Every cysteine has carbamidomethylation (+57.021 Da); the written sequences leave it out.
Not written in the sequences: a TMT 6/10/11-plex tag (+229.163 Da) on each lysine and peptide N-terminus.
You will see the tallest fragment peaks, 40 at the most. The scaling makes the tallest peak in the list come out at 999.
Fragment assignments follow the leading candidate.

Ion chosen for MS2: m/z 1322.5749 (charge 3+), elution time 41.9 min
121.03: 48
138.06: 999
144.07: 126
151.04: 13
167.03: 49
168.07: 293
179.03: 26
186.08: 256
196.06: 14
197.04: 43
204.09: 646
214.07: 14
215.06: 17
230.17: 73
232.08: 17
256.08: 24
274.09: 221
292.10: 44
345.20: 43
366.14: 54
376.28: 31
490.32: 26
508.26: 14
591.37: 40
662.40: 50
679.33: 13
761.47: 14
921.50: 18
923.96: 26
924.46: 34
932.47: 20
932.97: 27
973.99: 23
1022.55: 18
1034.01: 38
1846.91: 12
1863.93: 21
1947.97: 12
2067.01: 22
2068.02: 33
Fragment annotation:
  376.28 y1 +K
  490.32 y2 +N
  591.37 y3 +T
  662.40 y4 +A
  761.47 y5 +V
  921.50 y6 +C
  1022.55 y7 +T
  345.20 b1 +D
  508.26 b2 +Y
  679.33 b4 +GN
  138.06 oxonium HexNAc fragment
  144.07 oxonium HexNAc fragment
  168.07 oxonium HexNAc-2H2O
  186.08 oxonium HexNAc-H2O
  204.09 oxonium HexNAc
  366.14 oxonium HexHexNAc
  932.47 Y0(2+)
  1034.01 Y1(2+)
  1863.93 Y0
  2067.01 Y1
  230.17 intact tag
  932.97 Y0(2+) M+1
  2068.02 Y1 M+1
Assignment: DYGNYTCVATNK carrying about 2102 Da of N-glycan of unsettled composition
Match confidence: probable
Precursor neutral mass: 3964.703 Da

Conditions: In terms of species, the sample is from Mus musculus. Conditions of this sample: run type: fraction series; material: hippocampus; time: 12 months of age; extract: RIPA-insoluble fraction (8 M urea, 2% SDS); tmt mix: wild type and N40K transgenic; fraction: 35. The protease here was trypsin. Fragmentation by HCD; spectra measured on Q Exactive HF.